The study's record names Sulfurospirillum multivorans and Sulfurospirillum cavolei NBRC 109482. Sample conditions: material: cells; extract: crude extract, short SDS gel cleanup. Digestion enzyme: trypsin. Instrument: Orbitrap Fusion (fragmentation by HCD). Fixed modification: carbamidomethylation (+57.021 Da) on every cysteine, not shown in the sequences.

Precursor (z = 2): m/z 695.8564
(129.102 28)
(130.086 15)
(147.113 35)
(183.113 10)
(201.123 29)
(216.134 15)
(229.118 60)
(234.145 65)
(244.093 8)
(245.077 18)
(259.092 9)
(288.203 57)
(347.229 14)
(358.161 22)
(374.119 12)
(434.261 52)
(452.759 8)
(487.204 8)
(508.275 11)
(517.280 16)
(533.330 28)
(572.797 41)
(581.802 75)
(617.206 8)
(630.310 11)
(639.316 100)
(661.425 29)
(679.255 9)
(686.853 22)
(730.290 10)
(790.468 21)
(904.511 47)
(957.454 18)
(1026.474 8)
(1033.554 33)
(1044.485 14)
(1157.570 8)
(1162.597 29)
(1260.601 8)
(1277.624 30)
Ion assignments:
* 639.316 = y11^2
* 581.802 = y10^2
* 234.145 = y2
* 229.118 = b2
* 434.261 = y4
* 904.511 = y8
* 572.797 = y10-H2O^2
* 147.113 = y1
* 1033.554 = y9
* 1277.624 = y11
* 201.123 = a2
* 1162.597 = y10
* 661.425 = y6
* 129.102 = y1-H2O
* 533.330 = y5
* 358.161 = b3
* 686.853 = precursor-H2O^2
* 790.468 = y7
* 957.454 = b8
* 245.077 = internal DE
* 517.280 = y9^2
* 130.086 = y1-NH3
* 216.134 = y2-H2O
* 1044.485 = b9
* 347.229 = y3
* 374.119 = internal DEE
* 630.310 = y11-H2O^2
* 508.275 = y9-H2O^2
* 730.290 = b6
* 259.092 = internal EE
* 1260.601 = y11-NH3
* 1157.570 = b10
* 487.204 = b4
* 244.093 = internal EN
* 452.759 = y8^2
* 1026.474 = b9-H2O
Call: IDEENEKVSLSK
Confidence: 99%
Chemical formula: C58H99N15O24 | Calculated monoisotopic mass: 1389.6987 Da | Precursor error: -0.4 ppm | Cleavages seen: 11 of 11 | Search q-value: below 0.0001 | Order not shown by the fragments: none